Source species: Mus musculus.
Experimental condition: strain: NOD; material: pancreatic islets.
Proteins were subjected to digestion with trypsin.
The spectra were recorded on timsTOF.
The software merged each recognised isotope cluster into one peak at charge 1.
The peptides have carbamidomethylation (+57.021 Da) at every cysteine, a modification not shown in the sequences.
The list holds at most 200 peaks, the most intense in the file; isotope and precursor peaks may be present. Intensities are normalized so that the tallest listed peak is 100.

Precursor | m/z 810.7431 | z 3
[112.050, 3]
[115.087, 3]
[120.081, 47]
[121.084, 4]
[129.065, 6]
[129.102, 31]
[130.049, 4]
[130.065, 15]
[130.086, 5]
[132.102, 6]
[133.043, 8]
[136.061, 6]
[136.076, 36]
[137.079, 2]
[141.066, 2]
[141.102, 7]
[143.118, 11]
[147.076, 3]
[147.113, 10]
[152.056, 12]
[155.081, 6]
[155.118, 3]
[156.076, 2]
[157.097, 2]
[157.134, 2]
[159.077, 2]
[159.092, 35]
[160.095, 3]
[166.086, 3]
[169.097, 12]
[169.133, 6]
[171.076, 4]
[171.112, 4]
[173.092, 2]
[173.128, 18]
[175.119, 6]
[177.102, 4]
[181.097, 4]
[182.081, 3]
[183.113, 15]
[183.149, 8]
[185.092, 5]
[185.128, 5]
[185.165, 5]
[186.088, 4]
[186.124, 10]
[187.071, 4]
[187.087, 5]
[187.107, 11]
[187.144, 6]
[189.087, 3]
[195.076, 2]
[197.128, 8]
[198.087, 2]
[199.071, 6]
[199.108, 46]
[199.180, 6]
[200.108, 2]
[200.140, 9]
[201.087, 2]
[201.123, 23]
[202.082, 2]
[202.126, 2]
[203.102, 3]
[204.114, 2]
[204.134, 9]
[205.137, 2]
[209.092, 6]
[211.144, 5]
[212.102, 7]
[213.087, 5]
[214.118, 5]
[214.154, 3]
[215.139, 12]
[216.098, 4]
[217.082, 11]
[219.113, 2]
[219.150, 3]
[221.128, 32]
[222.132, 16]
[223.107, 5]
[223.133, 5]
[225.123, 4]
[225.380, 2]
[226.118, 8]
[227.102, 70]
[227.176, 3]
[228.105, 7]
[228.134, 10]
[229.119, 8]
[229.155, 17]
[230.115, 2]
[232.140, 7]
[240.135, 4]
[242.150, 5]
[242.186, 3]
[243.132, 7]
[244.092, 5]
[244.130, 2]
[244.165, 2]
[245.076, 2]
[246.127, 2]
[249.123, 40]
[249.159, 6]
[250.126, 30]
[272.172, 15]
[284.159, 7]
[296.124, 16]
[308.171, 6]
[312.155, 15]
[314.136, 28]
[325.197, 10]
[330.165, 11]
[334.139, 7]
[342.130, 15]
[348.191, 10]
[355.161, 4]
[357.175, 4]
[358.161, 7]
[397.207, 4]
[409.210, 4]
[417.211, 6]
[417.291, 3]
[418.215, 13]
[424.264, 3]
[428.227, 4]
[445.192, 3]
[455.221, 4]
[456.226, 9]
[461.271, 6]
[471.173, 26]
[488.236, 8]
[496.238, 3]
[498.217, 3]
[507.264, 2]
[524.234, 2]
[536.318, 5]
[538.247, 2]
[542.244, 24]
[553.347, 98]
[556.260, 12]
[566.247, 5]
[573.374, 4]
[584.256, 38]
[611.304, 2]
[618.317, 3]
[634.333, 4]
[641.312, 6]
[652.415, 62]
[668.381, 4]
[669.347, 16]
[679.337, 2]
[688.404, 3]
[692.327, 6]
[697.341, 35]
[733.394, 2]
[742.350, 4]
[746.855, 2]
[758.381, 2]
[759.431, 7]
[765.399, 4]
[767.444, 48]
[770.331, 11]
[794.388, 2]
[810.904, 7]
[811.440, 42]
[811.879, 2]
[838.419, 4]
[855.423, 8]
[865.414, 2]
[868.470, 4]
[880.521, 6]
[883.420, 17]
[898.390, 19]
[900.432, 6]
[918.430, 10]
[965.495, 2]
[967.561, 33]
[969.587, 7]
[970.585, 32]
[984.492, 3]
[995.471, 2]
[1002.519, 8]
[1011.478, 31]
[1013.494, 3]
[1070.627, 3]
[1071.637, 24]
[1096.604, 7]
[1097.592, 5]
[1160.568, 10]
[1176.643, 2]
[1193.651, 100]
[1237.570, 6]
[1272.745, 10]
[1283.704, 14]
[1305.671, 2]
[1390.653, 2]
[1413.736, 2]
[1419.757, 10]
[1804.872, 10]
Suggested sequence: IPEDEIWQPEPESLDVPARPI
Estimated probability: 0.99
Calculated mass: 2429.2115 Da; Precursor error: -1.6 ppm; Explained intensity: 39%; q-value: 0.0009; Residues the ladder does not order: I1-P2, E3-E5, P9-E10, P17-R19
What each peak is:
- y1, 132.102
- W immonium, 159.092
- W immonium M+1, 160.095
- a2, 183.149
- b2, 211.144
- y2, 229.155
- internal PES-H2O, 296.124
- internal DVP, 312.155
- internal PES, 314.136
- internal PAR, 325.197
- internal ESL, 330.165
- internal PED, 342.130
- internal QPE, 355.161
- internal DEI, 358.161
- internal VPAR, 424.264
- internal IWQ, 428.227
- internal ESLD, 445.192
- internal PEDE, 471.173
- y5-NH3, 536.318
- internal PESLD, 542.244
- y5, 553.347
- a5, 556.260
- b5-H2O, 566.247
- b5, 584.256
- internal PESLDV, 641.312
- y6, 652.415
- a6, 669.347
- b6-H2O, 679.337
- b6, 697.341
- y14-H2O++, 765.399
- y7, 767.444
- internal PEDEIW, 770.331
- a7, 855.423
- b7-H2O, 865.414
- y8, 880.521
- b7, 883.420
- y9, 967.561
- b8, 1011.478
- y10, 1096.604
- y11, 1193.651
- b10, 1237.570
- y12-NH3, 1305.671
- y13, 1419.757